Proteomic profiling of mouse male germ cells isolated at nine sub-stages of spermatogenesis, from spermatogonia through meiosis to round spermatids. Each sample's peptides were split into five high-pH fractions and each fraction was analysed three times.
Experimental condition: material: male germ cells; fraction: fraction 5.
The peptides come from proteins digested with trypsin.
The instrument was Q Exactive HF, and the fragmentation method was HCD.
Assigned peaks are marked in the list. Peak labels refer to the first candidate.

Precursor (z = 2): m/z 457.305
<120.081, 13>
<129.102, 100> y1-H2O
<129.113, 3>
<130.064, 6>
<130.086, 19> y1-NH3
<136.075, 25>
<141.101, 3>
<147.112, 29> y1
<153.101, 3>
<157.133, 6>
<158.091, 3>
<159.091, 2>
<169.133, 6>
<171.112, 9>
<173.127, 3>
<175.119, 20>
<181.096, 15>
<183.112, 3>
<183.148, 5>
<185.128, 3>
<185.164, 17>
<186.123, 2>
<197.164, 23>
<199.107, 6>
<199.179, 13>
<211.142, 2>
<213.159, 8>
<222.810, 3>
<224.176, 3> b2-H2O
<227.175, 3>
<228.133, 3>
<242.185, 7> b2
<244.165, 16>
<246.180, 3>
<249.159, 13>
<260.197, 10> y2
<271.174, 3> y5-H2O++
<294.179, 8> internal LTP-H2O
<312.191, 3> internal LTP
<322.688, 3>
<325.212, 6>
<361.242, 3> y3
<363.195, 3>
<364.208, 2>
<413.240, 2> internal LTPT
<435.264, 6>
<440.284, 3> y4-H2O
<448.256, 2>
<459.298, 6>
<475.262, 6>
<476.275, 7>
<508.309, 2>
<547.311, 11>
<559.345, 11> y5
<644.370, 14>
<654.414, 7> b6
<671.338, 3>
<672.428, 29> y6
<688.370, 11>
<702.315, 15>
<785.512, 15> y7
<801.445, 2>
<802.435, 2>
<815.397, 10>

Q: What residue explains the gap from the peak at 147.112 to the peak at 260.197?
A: They sit 113.085 apart, and that matches leucine or isoleucine (L/I) (residue mass 113.084).

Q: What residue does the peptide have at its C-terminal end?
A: That is lysine (K).

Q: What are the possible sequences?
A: KILTPTLK
Confidence in the match: 99%
Alternatives: -

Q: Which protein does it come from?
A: Selenocysteine-specific elongation factor (Eefsec, Q9JHW4), residues 529 to 536.

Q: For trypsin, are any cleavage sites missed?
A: Yes, 1: after K1.

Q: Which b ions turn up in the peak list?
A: b2 and b6.

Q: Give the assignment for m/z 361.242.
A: m/z 361.242 corresponds to y3, i.e. the last 3 residues (TLK), charge 1+.